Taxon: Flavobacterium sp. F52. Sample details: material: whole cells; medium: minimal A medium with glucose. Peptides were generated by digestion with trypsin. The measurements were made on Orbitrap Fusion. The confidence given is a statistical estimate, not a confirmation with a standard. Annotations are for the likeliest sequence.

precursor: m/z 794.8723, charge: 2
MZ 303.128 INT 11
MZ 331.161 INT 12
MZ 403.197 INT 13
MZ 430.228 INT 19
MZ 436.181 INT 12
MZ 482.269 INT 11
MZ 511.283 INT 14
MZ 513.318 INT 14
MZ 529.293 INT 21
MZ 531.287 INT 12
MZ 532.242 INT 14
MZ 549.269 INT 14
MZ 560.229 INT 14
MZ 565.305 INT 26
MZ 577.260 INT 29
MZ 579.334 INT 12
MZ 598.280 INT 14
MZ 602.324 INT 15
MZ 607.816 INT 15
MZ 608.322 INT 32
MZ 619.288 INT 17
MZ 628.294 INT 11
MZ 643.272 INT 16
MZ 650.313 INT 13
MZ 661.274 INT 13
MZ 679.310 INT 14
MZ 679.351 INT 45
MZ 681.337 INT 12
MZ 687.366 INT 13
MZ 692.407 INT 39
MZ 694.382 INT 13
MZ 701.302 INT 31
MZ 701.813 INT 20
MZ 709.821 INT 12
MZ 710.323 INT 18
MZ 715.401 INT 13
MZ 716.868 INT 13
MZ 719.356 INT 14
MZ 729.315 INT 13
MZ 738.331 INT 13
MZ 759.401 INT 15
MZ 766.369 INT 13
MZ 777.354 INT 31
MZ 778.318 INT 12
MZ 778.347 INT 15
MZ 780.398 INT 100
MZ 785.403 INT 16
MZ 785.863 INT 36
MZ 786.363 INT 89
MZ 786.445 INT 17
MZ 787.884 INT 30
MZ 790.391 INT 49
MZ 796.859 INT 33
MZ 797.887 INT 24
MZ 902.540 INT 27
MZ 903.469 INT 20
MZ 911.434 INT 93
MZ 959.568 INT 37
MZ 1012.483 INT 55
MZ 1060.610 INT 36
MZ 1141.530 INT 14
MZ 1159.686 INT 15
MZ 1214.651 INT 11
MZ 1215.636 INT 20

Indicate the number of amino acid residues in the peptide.
13 residues.

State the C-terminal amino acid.
Arginine [R].

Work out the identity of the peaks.
565.31 y4 | 679.35 y5 | 780.40 y6 | 911.43 y7 | 1012.48 y8 | 1141.53 y9 | 628.29 y10²⁺ | 709.82 y11²⁺ | 738.33 y12²⁺ | 577.26 b5 | 619.29 y10-H2O²⁺ | 701.30 y11-NH3²⁺ | 560.23 b5-NH3 | 549.27 a5 | 785.86 precursor-H2O²⁺ | 786.36 precursor-NH3²⁺ | 710.32 y11²⁺ iso1

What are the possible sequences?
- LGYNETMTNNYLR, almost certain, 99%
Apparently also in the isolation window: TTGAVVTGPIPLPTHK, 2+, precursor 794.95. Ions: 331.16 b4 | 430.23 b5 | 482.27 y4 | 529.29 b6 | 687.37 b8 | 692.41 y6 | 902.54 y8 | 959.57 y9 | 1060.61 y10 | 1159.69 y11